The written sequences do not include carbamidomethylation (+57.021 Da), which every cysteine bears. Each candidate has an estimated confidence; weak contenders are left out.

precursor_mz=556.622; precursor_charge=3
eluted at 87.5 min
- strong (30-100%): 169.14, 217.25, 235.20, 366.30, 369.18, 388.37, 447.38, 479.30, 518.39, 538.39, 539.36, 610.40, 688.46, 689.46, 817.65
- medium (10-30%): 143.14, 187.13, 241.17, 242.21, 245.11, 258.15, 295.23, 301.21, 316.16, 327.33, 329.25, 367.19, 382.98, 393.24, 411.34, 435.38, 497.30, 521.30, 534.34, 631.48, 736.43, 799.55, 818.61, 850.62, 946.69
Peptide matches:
#1 IMYAMLQEGLASNVK (very strong)
Formula: C73H122N18O22S2 | Calculated monoisotopic mass: 1666.8422 Da | Intensity explained: 45% | Cleavages seen: 8 of 14 | Protein match: DNA gyrase subunit A (gyrA, Q9RT53) | Protein's organism: Deinococcus radiodurans | Neutral mass: 1666.844 Da
What each peak is: y4 = 447.38, y5 = 518.39, y6 = 631.48, y7 = 688.46, y8 = 817.65, b2 = 245.11, b4 = 479.30, b5 = 610.40, y8-H2O = 799.55, a2 = 217.25, y7 13C = 689.46, y8 13C = 818.61

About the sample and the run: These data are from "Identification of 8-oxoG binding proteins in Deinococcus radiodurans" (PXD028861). Source species: Deinococcus radiodurans R1 = ATCC 13939 = DSM 20539. Sample details: strain: R1 (ATCC 13939); material: whole-cell lysate; genotype: wild type; treatment: 8-oxoG-modified RNA bait; medium: TGY; time: harvested at OD600 0.8; extract: RNA affinity pull-down eluate. The digesting enzyme was trypsin. The technique used to fragment the peptides was HCD. Fragment tolerance: 0.5 m/z.